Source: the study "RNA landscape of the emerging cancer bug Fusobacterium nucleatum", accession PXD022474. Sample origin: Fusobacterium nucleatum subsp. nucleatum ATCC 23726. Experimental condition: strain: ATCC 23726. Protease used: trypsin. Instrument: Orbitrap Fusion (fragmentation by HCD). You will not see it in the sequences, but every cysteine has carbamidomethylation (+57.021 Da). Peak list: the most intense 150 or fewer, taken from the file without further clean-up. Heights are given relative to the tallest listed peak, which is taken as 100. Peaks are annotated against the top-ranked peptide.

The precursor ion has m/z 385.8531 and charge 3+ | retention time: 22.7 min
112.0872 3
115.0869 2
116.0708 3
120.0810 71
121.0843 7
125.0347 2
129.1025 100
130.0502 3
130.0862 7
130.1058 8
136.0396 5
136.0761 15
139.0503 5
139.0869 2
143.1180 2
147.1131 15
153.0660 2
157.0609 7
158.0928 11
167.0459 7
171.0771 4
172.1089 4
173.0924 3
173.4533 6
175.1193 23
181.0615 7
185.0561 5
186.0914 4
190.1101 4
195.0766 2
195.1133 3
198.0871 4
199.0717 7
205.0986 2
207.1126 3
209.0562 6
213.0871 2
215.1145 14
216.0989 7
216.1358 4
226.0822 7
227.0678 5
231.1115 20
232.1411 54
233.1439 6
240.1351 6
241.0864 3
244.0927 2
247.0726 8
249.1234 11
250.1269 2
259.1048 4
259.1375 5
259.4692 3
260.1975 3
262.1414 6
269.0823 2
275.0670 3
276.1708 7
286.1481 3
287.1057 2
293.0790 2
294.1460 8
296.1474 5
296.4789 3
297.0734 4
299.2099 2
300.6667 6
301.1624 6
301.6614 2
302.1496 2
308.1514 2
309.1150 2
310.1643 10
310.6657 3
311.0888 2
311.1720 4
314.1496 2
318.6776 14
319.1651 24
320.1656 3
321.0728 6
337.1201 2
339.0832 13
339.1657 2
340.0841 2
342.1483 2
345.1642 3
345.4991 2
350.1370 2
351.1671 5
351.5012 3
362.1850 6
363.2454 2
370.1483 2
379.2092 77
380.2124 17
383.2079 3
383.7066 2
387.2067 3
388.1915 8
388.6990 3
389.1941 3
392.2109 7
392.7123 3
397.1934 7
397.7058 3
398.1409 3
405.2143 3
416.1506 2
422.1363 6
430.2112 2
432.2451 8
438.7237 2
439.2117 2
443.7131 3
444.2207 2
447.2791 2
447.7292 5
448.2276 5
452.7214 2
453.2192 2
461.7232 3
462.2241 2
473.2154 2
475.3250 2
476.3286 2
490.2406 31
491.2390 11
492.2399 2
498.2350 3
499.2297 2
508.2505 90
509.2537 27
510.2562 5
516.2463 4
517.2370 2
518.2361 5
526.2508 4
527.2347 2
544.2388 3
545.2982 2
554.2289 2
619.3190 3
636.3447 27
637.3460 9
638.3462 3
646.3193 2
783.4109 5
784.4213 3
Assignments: imm. R-NH3 (112.0872) | imm. F (120.0810) | imm. F+i (121.0843) | y1-NH3 (158.0928) | y1 (175.1193) | y3²⁺ (190.1101) | int FG (205.0986) | y2-NH3 (215.1145) | a2 (216.0989) | b2-H2O (226.0822) | b2-NH3 (227.0678) | y2 (232.1411) | y2+i (233.1439) | b2 (244.0927) | int FK (276.1708) | y5-NH3²⁺ (310.1643) | y5-NH3²⁺+i (310.6657) | y5²⁺ (318.6776) | y3-NH3 (362.1850) | y3 (379.2092) | y3+i (380.2124) | y6-H2O²⁺ (383.2079) | y6-H2O²⁺+i (383.7066) | y6²⁺ (392.2109) | y6²⁺+i (392.7123) | int EFK (405.2143) | y7-H2O²⁺ (447.7292) | y7-H2O²⁺+i (448.2276) | y4-H2O (490.2406) | y4 (508.2505) | y4+i (509.2537) | y4+2i (510.2562) | y5-NH3 (619.3190) | y5 (636.3447) | y5+i (637.3460) | y5+2i (638.3462) | y6 (783.4109) | y6+i (784.4213)
First choice: NEEFKEFGR (prob. 99%)
Chemical formula: C51H74N14O17 | Monoisotopic mass: 1154.5356 Da | Intensity explained: 50% | Bonds covered: 7 of 8 | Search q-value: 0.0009 | Protein's organism: Fusobacterium nucleatum | Precursor neutral mass: 1154.537 Da | Residues whose order the peaks leave open: N1-E2